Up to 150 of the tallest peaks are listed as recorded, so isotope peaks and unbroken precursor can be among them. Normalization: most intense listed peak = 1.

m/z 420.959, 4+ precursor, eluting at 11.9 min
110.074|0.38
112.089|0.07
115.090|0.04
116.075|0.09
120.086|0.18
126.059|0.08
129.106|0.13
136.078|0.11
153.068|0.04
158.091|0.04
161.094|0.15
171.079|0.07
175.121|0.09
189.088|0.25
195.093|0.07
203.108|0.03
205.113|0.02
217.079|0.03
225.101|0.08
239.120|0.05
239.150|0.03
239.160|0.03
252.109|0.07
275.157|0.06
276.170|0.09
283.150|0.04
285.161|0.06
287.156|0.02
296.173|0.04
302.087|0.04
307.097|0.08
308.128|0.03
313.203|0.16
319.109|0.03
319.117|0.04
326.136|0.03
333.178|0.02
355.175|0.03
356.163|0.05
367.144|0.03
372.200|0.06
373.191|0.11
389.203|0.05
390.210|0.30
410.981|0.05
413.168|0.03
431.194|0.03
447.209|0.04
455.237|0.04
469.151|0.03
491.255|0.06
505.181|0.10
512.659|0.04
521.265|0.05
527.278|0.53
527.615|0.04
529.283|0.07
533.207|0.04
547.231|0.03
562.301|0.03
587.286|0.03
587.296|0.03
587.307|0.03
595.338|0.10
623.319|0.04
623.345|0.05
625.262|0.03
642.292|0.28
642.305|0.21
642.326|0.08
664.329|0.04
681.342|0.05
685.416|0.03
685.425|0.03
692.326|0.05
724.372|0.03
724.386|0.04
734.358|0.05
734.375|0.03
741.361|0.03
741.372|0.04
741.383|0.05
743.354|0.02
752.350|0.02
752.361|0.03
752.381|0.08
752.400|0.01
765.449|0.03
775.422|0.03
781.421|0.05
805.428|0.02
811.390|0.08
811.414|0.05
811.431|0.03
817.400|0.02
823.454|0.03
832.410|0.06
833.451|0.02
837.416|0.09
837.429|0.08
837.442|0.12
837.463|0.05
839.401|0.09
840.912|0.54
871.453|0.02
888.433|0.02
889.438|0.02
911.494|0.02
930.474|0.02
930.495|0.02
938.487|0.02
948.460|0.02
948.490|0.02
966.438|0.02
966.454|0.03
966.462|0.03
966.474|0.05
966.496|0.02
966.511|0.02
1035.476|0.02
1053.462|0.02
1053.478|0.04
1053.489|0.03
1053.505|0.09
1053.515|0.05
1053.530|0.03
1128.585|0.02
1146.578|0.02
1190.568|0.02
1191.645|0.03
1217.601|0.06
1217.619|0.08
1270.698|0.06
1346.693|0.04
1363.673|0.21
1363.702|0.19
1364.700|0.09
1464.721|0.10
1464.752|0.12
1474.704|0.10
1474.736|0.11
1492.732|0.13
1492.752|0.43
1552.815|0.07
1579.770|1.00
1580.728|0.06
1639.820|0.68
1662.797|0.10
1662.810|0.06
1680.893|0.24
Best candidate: TSEGVRYFVDHNTR
Probability: 99%
Other contenders: n/a
Modifications: none | Intensity explained: 40% | Protein match: NEDD4-like E3 ubiquitin-protein ligase WWP2 (WWP2, O00308) | Stretches of unproven order: G4-Y7
Peak labels: [(1579.77, "y13"), (840.91, "p²⁺"), (527.28, "y4"), (110.07, "imm H"), (390.21, "y3"), (642.29, "y5"), (189.09, "b2"), (1363.67, "y11"), (313.20, "internal-GVR"), (161.09, "a2"), (1492.73, "y12"), (136.08, "imm Y"), (373.19, "y3-NH3"), (1474.70, "y12-H2O"), (175.12, "y1"), (276.17, "y2"), (171.08, "b2-H2O"), (112.09, "imm R-NH3"), (372.20, "y3-H2O"), (455.24, "y11³⁺"), (158.09, "y1-NH3"), (1346.69, "y11-NH3"), (625.26, "y5-NH3"), (431.19, "b11³⁺"), (741.36, "y6"), (889.44, "y7 13C"), (888.43, "y7"), (1190.57, "y9-NH3")]

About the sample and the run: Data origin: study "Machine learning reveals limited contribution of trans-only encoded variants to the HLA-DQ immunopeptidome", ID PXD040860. In terms of species, the sample is from Homo sapiens. Sample conditions: run type: fraction series; strain: IHW09100; material: HLA-homozygous B lymphoblastoid cells; medium: RPMI with 15% fetal bovine serum and sodium pyruvate; extract: HLA-DQ-bound peptides (SPVL3 antibody affinity eluate); fraction: RP-HPLC fraction 19. The peptides were not produced by a protease digestion step. Spectra were acquired on TripleTOF 5600.